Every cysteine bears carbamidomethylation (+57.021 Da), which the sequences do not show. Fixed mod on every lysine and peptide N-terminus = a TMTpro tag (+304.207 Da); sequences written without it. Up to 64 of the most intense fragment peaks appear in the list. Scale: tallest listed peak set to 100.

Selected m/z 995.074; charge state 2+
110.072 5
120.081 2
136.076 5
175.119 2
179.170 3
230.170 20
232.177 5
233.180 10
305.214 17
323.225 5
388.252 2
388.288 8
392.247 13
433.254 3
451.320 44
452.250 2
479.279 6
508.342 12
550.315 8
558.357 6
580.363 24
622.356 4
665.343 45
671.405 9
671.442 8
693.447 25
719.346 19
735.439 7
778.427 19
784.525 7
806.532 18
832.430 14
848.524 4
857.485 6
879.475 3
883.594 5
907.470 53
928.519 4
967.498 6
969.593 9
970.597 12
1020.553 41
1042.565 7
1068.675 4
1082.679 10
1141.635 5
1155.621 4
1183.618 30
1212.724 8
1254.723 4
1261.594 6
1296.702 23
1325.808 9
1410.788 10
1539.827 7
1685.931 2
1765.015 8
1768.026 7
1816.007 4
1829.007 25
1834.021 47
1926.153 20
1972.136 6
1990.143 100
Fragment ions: 451.320 = y1, 508.342 = y2, 671.405 = y3, 857.485 = y4, 928.519 = y5, 1042.565 = y6, 1141.635 = y7, 1254.723 = y8, 452.250 = b1, 622.356 = b3, 735.439 = b4, 848.524 = b5, 558.357 = b3-CH4SO, 671.442 = b4-CH4SO, 784.525 = b5-CH4SO, 883.594 = b6-CH4SO, 1068.675 = b8-CH4SO, 136.076 = imm Y, 305.214 = cleaved tag
Sequence: M(+15.99)GLIIVNAWYGK [90%]
PTMs: oxidation on M1; Molecular formula: C81[13C]14H151N17[15N]4O22S; Monoisotopic mass: 1988.1414 Da; Share of listed intensity explained: 18%; Backbone bonds with an ion: 10 of 11; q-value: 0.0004; From protein: DnaJ homolog subfamily C member 11 (DNAJC11, A0A9F2NHR2); Protein positions: 461-472; Organism: Python bivittatus; Neutral mass: 1988.133 Da; Order not fixed by the main ion series: G2-L3

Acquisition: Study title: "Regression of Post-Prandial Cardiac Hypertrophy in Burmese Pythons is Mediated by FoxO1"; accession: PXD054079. This one is from Python bivittatus. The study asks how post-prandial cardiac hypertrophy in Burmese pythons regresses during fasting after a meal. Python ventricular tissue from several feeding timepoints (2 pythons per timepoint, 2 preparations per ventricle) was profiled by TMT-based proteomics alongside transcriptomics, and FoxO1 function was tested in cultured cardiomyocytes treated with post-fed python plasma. Sample details: material: heart ventricle tissue; mixed: pooled feeding timepoints (TMT multiplex). Proteolytic enzyme: trypsin. Spectra from Q Exactive HF-X. The peak lists were processed by MaxQuant, which moves fragments of known charge to their 1+ m/z.